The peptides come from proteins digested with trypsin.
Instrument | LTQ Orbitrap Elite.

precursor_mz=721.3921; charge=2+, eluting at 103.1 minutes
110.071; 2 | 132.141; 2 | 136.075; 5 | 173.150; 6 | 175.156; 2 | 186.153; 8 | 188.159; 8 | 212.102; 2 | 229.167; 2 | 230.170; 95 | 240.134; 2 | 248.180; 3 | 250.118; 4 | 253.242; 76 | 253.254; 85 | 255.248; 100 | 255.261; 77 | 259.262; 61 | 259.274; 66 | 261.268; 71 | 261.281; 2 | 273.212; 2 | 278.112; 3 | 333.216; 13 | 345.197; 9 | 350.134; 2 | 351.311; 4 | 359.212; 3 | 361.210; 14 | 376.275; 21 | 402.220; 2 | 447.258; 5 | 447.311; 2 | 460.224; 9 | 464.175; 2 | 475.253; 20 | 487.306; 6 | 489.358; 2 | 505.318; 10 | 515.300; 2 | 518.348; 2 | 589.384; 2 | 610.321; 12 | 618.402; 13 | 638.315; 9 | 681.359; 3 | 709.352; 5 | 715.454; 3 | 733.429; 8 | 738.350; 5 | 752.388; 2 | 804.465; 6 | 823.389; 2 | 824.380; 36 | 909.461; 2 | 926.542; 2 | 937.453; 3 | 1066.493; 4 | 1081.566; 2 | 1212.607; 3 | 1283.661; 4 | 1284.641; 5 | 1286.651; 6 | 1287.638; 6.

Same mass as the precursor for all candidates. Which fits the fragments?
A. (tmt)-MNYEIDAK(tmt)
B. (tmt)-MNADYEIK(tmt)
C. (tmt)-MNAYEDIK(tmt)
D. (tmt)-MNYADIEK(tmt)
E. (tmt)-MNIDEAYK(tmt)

Answer: D

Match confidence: 99%
Fragment annotation:
y1 376.28
y2 505.32
y3 618.40
y4 733.43
y5 804.47
y7 1081.57
b1 361.21
b2 475.25
b3 638.32
b4 709.35
b5 824.38
y2-H2O 487.31
a1 333.22
a2 447.26
a3 610.32
a4 681.36
internal YAD 350.13
internal NYAD 464.18
Y immonium 136.08
cleaved tag 230.17